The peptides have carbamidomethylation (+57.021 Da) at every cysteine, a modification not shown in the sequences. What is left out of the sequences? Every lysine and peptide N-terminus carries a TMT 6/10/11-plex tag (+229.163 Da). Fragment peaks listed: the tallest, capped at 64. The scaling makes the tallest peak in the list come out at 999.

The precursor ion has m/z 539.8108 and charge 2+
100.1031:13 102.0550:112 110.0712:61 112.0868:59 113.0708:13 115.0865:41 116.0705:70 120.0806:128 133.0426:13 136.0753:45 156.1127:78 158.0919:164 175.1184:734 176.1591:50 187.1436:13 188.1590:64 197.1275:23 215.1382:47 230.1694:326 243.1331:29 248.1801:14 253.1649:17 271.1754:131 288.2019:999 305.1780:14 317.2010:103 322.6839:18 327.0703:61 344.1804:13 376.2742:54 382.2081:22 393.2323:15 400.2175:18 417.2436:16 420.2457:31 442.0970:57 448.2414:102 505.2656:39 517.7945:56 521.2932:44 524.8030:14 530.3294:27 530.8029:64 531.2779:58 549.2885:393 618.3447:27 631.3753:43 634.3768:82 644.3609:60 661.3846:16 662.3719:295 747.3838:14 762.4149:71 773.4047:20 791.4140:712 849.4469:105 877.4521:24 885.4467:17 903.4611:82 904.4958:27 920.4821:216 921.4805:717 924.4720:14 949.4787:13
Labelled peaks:
y(1) +R 175.1184
y(2) +I 288.2019
y(3) +E 417.2436
y(4) +I 530.3294
y(5) +T 631.3753
y(6) +M 762.4149
b(1) +S 317.2010
b(2) +M 448.2414
b(3) +T 549.2885
b(4) +I 662.3719
b(5) +E 791.4140
b(6) +I 904.4958
y(1)-NH3 158.0919
y(2)-NH3 271.1754
y(3)-NH3 400.2175
b(3)-H2O 531.2779
b(4)-H2O 644.3609
b(5)-H2O 773.4047
a(2) 420.2457
a(3) 521.2932
a(4) 634.3768
parent-H2O^2 530.8029
TI-CO internal 187.1436
TI-H2O internal 197.1275
TI internal 215.1382
IE internal 243.1331
TIE internal 344.1804
immonium E 102.0550
immonium R-NH3 112.0868
tag ion 230.1694
Top candidate: SMTIEIR 99%
Modifications: only the fixed ones
Monoisotopic mass: 1077.6055 Da
Precursor mass error: +1.4 ppm
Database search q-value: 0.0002
Source protein: succinate dehydrogenase (NEMVEDRAFT_v1g113343, A7SCJ3)
Taxon: Nematostella vectensis
Order not fixed by the main ion series: none

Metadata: The sample was obtained from Nematostella vectensis. The sample: material: decellularized mesoglea (extracellular matrix). Digestion enzyme: trypsin. The data come from Q Exactive.